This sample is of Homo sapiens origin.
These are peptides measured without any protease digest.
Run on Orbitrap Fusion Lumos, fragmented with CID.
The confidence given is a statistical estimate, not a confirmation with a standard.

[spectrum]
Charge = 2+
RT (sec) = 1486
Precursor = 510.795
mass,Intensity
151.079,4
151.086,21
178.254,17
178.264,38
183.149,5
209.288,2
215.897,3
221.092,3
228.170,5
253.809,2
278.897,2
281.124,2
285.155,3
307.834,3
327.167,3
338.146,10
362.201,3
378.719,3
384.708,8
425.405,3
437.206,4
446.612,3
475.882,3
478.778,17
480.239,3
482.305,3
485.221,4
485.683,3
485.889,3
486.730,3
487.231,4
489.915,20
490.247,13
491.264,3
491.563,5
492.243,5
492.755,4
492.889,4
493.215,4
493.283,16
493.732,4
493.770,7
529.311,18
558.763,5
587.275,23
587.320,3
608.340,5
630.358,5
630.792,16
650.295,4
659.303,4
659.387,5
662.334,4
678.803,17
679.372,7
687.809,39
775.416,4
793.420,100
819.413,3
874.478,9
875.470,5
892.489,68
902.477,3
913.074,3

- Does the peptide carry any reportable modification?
  No, nothing to report.

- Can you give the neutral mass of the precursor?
  1019.575 Da, calculated as (m/z − 1.00728) × 2.

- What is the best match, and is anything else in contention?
  KVNAVFSQK, probability 99%

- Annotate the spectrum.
  362.201 [y3+], 608.340 [y5+], 679.372 [y6+], 793.420 [y7+], 892.489 [y8+], 228.170 [b2+], 659.387 [b6+], 874.478 [b8+], 491.264 [y4-H2O+], 492.243 [y4-NH3+], 775.416 [y7-H2O+], 285.155 [VNA internal]